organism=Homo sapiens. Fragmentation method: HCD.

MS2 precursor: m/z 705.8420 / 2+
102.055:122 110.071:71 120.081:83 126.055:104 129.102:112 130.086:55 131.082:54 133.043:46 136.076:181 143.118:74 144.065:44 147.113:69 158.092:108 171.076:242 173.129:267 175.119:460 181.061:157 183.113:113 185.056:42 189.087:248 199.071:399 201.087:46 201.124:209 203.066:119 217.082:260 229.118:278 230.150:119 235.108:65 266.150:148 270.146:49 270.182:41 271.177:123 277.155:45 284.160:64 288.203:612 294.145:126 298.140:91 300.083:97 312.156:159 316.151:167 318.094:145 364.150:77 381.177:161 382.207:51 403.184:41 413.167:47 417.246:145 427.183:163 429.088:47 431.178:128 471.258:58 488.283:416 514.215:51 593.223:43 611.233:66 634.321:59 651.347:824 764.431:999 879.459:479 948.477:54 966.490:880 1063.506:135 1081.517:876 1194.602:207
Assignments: 175.119 y(1) +R; 288.203 y(2) +L; 417.246 y(3) +E; 488.283 y(4) +A; 651.347 y(5) +Y; 764.431 y(6) +L; 879.459 y(7) +D; 966.490 y(8) +S; 1081.517 y(9) +D; 1194.602 y(10) +L; 217.082 b(2) +ES; 158.092 y(1)-NH3; 271.177 y(2)-NH3; 471.258 y(4)-NH3; 634.321 y(5)-NH3; 948.477 y(8)-H2O; 1063.506 y(9)-H2O; 199.071 b(2)-H2O; 312.156 b(3)-H2O; 427.183 b(4)-H2O; 514.215 b(5)-H2O; 102.055 a(1); 189.087 a(2); 173.129 int. SL-CO; 183.113 int. SL-H2O; 185.056 int. DS-H2O; 201.087 int. AE; 201.124 int. SL; 203.066 int. DS; 229.118 int. LD; 235.108 int. YA; 277.155 int. LY; 298.140 int. SLD-H2O; 300.083 int. DSD-H2O; 316.151 int. SLD; 318.094 int. DSD; 364.150 int. YAE; 403.184 int. SLDS; 431.178 int. LDSD; 136.076 imm Y
Possible sequences:
1. ESLDSDLYAELR 99%
Calculated monoisotopic mass: 1409.6674 Da
Precursor mass error: +1.4 ppm
Bond coverage: 10 of 11
Protein: Platelet basic protein (PPBP, P02775)
Taxon: Homo sapiens
Neutral mass: 1409.669 Da
Residues the ladder does not order: E1-S2